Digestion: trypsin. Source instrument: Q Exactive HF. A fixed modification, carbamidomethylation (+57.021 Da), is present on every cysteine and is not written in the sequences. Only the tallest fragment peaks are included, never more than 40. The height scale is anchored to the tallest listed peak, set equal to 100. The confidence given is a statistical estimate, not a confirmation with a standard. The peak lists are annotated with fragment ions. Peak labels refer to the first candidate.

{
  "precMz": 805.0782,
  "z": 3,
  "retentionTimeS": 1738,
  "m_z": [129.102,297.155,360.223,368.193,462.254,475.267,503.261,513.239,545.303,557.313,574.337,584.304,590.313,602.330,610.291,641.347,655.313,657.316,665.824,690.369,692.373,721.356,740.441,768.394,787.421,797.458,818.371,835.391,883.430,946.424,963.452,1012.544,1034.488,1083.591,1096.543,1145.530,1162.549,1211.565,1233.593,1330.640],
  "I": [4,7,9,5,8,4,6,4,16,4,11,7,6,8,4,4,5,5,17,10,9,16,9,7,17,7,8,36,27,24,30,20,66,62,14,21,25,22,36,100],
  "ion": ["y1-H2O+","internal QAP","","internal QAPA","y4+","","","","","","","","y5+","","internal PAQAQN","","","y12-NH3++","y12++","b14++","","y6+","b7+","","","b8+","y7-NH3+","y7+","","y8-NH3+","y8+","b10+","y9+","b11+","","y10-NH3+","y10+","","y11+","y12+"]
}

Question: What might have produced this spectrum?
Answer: KVGVIGWGSQAPAQAQNMQDSLK
Estimated confidence: confident